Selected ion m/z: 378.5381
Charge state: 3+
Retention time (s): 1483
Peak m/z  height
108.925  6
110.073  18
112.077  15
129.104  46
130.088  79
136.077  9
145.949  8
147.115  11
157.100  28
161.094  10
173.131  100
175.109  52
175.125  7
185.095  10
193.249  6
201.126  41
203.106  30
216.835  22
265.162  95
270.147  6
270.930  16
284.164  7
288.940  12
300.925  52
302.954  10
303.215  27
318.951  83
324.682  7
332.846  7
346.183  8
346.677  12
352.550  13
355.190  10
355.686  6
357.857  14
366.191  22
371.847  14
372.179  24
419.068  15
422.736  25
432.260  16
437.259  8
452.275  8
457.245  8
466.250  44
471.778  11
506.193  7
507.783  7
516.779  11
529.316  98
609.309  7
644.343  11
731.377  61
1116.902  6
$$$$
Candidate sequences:
#1 TTSLSDPEKR (99%)
Modified residues: none | Theoretical neutral mass: 1132.5724 Da | Neutral mass: 1132.592 Da | Stretches of unproven order: K9-R10
Matched peaks: {"175.11": "a2", "185.10": "b2-H2O", "203.11": "b2", "265.16": "y4++", "303.22": "y2", "366.19": "y6++", "422.74": "y7++", "432.26": "y3", "457.25": "y8-H2O++", "466.25": "y8++", "516.78": "y9++", "529.32": "y4", "644.34": "y5", "731.38": "y6"}

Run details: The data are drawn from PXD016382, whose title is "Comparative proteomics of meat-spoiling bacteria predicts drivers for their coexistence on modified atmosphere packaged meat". Sample details: material: bacterial cells; medium: meat simulation medium; time: exponential growth phase. Digestion enzyme: trypsin. Acquired on Q Exactive HF-X with HCD.